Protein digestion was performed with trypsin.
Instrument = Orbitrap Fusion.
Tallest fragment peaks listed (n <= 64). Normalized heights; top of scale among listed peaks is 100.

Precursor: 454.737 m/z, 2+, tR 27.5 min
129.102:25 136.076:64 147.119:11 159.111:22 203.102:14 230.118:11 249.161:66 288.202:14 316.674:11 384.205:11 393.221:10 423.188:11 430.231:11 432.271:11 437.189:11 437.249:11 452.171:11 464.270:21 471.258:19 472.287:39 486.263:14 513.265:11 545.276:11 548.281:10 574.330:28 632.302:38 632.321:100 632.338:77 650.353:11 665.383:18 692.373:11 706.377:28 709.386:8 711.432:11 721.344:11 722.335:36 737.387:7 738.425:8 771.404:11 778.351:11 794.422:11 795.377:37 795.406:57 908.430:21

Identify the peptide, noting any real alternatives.
* LYC[Carbamidomethyl]LRPS [0.95]

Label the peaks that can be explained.
203.10 (y2), 472.29 (y4), 632.32 (y5), 795.38 (y6), 437.19 (b3), 706.38 (b5), 778.35 (y6-NH3), 249.16 (a2), 136.08 (immonium Y)

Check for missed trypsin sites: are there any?
The peptide contains none.

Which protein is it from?
Outer dense fiber protein 1 (ODF1, G2HE25, Pan troglodytes), residues 80 to 86.

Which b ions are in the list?
b3 and b5.

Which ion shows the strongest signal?
The m/z 632.321 peak is y5, meaning the last 5 residues (CLRPS), charge 1+.